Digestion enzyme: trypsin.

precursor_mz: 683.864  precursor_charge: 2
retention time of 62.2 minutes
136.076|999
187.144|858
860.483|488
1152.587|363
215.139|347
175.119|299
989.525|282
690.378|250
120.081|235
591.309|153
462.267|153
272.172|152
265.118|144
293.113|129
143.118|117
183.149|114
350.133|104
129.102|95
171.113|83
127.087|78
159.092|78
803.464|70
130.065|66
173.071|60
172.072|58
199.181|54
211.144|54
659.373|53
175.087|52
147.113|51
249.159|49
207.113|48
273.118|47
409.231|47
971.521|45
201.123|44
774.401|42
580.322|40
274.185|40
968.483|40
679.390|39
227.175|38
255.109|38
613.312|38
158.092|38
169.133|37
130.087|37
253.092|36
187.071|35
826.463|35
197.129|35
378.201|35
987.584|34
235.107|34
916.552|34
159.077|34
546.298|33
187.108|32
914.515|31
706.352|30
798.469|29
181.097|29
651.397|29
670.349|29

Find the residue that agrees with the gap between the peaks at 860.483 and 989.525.
The residue mass of glutamate (E) is 129.043, which matches the gap of 129.042.

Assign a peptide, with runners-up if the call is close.
TLYEGLVESTVR (confidence 99%)

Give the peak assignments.
136.076: imm. Y; 143.118: GL-CO internal; 158.092: y1-NH3; 159.077: EG-CO internal; 171.113: GL internal; 175.119: y1; 187.071: EG internal; 187.144: a2; 197.129: b2-H2O; 201.123: TV internal; 215.139: b2; 265.118: YE-CO internal; 274.185: y2; 293.113: YE internal; 350.133: YEG internal; 378.201: b3; 462.267: y4; 591.309: y5; 690.378: y6; 803.464: y7; 860.483: y8; 971.521: y9-H2O; 989.525: y9; 1152.587: y10